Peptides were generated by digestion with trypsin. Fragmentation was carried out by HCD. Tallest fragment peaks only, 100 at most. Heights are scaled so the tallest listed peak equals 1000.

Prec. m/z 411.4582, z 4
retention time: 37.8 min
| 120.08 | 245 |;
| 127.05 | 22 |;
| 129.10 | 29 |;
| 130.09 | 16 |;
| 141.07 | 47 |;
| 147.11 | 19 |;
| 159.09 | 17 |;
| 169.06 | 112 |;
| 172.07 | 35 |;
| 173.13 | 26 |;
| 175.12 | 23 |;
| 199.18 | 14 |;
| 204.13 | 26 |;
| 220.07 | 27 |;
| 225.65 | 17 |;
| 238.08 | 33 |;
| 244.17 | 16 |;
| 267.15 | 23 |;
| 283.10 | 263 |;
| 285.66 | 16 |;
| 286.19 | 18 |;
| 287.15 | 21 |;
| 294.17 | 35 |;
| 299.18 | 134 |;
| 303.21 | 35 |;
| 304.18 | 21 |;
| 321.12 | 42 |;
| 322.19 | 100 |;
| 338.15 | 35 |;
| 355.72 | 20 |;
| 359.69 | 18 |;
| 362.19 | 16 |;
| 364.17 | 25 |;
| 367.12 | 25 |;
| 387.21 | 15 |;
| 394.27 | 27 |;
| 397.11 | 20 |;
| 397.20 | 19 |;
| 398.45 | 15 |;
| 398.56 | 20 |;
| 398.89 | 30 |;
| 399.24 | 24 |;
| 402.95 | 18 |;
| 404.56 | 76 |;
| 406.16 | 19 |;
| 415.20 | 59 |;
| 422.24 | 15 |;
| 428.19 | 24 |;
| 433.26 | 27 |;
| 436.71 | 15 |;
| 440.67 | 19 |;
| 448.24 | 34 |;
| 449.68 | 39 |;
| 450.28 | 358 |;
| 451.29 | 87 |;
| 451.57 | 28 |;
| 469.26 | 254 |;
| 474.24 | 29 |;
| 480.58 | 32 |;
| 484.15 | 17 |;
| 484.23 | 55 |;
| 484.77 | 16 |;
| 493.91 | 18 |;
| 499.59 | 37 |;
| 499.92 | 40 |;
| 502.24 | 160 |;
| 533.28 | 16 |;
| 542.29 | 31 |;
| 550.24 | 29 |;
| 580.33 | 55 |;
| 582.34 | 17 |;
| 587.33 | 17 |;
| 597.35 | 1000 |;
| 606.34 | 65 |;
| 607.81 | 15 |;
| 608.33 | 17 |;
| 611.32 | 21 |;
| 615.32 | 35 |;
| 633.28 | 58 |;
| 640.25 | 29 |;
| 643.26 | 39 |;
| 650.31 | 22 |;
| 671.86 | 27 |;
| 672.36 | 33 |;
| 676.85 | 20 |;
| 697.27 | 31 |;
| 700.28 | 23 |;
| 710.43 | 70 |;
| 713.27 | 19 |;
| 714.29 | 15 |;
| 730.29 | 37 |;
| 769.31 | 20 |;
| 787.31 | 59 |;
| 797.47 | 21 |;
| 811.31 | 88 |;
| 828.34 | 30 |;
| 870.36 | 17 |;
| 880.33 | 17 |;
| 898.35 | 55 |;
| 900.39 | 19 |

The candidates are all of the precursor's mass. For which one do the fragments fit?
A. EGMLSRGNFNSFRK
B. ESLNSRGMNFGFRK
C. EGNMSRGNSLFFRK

C

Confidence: almost certain
Assignments:
imm F 120.08
y1-H2O 129.10
y1-NH3 130.09
y1 147.11
b2-H2O 169.06
int(GN) 172.07
y3++ 225.65
b3-H2O 283.10
y2-NH3 286.19
y4++ 299.18
y2 303.21
int(FR) 304.18
b6++ 338.15
y5++ 355.72
y6++ 399.24
y10+++ 404.56
int(SRGN) 415.20
y3-NH3 433.26
y11+++ 448.24
y3 450.28
y8++ 484.77
y4-NH3 580.33
y4 597.35
y10++ 606.34
y11++ 671.86
y11++ isotope 672.36
y5 710.43
b7-H2O 714.29
y6 797.47
b8-H2O 828.34